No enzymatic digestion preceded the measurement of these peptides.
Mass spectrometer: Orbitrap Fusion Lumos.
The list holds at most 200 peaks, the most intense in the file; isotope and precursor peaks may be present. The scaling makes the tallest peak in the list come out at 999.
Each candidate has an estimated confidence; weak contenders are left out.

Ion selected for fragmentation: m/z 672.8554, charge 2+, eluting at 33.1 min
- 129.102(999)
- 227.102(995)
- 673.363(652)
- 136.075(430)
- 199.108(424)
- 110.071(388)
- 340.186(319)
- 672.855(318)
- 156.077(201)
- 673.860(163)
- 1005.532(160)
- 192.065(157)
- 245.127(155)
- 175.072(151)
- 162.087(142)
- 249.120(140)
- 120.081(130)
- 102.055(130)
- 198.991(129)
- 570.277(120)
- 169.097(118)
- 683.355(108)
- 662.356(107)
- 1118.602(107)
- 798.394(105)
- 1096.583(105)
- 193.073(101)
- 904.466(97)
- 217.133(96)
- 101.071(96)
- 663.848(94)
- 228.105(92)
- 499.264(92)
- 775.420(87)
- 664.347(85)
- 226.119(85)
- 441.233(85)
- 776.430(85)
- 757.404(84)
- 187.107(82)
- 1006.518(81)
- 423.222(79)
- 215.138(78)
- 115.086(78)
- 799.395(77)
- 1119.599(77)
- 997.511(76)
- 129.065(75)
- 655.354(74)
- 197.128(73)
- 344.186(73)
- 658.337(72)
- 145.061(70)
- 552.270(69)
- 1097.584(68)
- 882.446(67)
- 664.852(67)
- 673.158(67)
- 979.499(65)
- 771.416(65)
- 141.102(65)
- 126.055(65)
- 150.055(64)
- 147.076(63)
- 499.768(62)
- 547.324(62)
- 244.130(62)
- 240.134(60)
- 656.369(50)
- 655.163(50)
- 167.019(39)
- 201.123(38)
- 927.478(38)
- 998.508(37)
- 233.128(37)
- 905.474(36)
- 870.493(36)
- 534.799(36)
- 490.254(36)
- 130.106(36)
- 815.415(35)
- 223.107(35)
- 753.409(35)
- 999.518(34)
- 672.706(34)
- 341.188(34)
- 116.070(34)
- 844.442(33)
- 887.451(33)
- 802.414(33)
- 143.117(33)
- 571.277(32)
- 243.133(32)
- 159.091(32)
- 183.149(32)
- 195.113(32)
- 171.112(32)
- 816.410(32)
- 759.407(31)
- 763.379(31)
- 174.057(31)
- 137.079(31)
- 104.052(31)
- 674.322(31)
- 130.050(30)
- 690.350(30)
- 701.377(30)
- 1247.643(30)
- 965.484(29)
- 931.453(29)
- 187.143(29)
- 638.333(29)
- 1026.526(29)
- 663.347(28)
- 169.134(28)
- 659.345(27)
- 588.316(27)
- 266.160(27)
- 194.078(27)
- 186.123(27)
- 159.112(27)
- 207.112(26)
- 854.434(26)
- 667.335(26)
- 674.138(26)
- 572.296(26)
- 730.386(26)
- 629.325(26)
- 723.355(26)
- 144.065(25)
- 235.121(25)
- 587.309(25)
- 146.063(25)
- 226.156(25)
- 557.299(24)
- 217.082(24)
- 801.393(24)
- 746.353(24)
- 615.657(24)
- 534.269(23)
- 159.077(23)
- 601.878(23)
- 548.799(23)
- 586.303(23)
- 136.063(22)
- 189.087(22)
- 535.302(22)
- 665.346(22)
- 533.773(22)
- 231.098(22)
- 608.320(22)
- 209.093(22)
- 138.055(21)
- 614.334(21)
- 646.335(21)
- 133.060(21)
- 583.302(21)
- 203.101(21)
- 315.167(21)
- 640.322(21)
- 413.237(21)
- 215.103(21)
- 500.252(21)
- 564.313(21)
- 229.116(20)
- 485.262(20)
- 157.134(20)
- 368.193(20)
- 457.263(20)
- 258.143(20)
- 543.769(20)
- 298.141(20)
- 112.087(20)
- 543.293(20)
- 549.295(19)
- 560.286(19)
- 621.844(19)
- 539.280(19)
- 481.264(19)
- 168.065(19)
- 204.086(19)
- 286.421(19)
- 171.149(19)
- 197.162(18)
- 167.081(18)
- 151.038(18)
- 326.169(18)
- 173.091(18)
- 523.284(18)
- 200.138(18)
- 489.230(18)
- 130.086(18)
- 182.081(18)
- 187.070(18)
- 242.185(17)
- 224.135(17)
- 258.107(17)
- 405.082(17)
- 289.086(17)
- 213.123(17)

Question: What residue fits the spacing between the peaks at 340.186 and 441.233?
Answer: They sit 101.047 apart, and that matches threonine (T) (residue mass 101.048).

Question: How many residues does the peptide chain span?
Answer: It has 13 residues.

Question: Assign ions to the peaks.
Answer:
ion	m/z
y2	162.087
y3	249.120
y6	547.324
y7	662.356
y8	775.420
y9	904.466
y10	1005.532
y11	1118.602
y12	1247.643
b2	227.102
b3	340.186
b4	441.233
b5	570.277
b6	683.355
b7	798.394
b9	997.511
b9^2+	499.264
b10	1096.583
b10^2+	548.799
y8-H2O	757.404
y9-NH3	887.451
b2-H2O	209.093
b4-H2O	423.222
b5-H2O	552.270
b9-H2O	979.499
b9-H2O^2+	490.254
b11-H2O^2+	583.302
a2	199.108
a4	413.237
parent-H2O^2+	663.848
parent^2+	672.855
int AVS-H2O	240.134
int AVS	258.143
int DKA	315.167
int LTEL	457.263
immonium E	102.055
b2 13C	228.105
b3 13C	341.188
b9^2+ 13C	499.768
b5 13C	571.277
parent-H2O^2+ 13C	664.347
parent-H2O^2+ 13C2	664.852
y8 13C	776.430
b7 13C	799.395
y9 13C	905.474
b9 13C	998.508
b9 13C2	999.518
b10 13C	1097.584
y11 13C	1119.599

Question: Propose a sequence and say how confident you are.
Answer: PELTELDKAVSSG-[Amidated]
Confidence: 0.99